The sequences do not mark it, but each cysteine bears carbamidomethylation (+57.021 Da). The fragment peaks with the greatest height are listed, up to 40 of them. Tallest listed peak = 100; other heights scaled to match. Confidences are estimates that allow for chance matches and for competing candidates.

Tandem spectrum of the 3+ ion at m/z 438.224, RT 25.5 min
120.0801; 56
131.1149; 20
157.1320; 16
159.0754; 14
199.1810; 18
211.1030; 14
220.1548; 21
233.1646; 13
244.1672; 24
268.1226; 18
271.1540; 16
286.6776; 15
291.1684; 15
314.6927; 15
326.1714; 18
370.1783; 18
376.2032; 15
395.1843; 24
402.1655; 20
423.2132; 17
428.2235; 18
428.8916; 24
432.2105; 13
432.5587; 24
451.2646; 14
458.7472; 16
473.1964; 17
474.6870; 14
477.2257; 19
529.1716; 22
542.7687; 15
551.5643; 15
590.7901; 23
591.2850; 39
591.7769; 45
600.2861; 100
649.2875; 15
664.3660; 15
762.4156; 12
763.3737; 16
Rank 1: IN[Ammonia-loss]EGFDLLHSGK, about even
Fragment annotation:
* 120.08 = immonium F
* 271.15 = y5++
* 291.17 = y3+
* 376.20 = y7-H2O++
* 428.22 = y4+
* 451.26 = LLHS internal
* 458.75 = y8++
* 542.77 = y10-H2O++
* 591.29 = y11-H2O++
* 591.78 = y11-NH3++
* 600.29 = y11++

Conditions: The sample was taken from Homo sapiens. Proteomic effects of CRISPR/Cas9-mediated POR knockdown in the human hepatic cell line HepaRG were studied. Two independent POR knockdown lines were compared with a vector control line using label-free LC-MS/MS, with three biological replicates each. Conditions of this sample: strain: HepaRG; material: differentiated HepaRG cells; genotype: vector control. Protein digestion was performed with trypsin. The mass spectrometer was 6550 iFunnel Q-TOF LC/MS.